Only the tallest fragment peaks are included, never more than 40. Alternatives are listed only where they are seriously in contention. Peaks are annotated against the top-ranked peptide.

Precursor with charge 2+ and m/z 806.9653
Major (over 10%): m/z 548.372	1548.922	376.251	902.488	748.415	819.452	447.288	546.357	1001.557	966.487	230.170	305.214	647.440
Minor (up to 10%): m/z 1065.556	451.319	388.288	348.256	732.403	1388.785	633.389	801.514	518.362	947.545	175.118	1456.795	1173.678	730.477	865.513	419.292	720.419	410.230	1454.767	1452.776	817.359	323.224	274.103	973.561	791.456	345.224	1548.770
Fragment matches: 274.103 (int SDA), 305.214 (intact tag), 348.256 (a1), 376.251 (b1), 419.292 (a2), 447.288 (b2), 451.319 (y1), 518.362 (a3), 546.357 (b3), 548.372 (y2), 633.389 (b4), 647.440 (y3), 720.419 (a5), 730.477 (y4-64), 748.415 (b5), 791.456 (a6), 801.514 (y5-64), 819.452 (b6), 865.513 (y5), 902.488 (b7-64), 966.487 (b7), 1001.557 (b8-64), 1065.556 (b8), 1173.678 (y9-64)
Match: [+304.2071]-AAVSDAM[+15.9949]VPK[+304.2071] (confidence 99%)
PTMs: a TMTpro tag on the N-terminus, oxidation on M7 and a TMTpro tag on K10; Formula: C58[13C]14H123N13[15N]4O21S; Theoretical neutral mass: 1611.9151 Da; Precursor error: +0.6 ppm; Share of listed intensity explained: 78%; Bond coverage: 9 of 9; Protein's organism: Mus musculus; Precursor neutral mass: 1611.916 Da; Order not fixed by the main ion series: none

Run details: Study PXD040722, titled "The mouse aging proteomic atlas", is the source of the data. Organism(s): Mus musculus. Recorded for this sample: strain: C57BL/6J; genotype: wild type; mixed in run: ages 6, 15, 24 and 30 months. enzyme=trypsin. Spectra were acquired on Orbitrap Fusion Lumos.